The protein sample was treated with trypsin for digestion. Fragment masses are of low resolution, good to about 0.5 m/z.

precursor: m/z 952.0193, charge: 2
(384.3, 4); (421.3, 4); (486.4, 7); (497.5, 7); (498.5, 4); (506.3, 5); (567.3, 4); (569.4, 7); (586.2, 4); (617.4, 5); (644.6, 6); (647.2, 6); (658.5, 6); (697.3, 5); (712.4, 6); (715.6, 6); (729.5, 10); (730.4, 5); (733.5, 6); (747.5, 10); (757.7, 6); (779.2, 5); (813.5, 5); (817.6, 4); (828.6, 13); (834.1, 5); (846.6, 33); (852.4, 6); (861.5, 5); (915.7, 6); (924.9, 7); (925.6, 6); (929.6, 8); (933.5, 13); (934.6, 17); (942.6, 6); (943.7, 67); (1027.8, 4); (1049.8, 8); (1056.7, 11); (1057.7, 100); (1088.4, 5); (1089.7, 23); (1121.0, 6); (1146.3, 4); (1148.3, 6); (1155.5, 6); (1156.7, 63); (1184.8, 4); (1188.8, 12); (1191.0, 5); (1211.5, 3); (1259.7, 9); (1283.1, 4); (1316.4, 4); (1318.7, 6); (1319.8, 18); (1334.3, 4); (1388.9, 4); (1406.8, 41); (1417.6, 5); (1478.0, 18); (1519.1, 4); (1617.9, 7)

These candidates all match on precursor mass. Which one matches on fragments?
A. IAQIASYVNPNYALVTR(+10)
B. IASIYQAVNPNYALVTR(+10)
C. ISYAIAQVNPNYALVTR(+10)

Best fit: A

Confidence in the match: very strong
Fragment annotation: 497.5: b5 | 498.5: y4 | 567.3: b6-NH3 | 569.4: y5 | 715.6: y6-NH3 | 729.5: b7-H2O | 747.5: b7 | 828.6: b8-H2O or y7-H2O | 846.6: y7 or b8 | 925.6: y8-H2O | 942.6: b9-H2O | 943.7: y8 | 1057.7: y9 | 1156.7: y10 | 1319.8: y11 | 1406.8: y12 | 1478.0: y13 | 1617.9: b15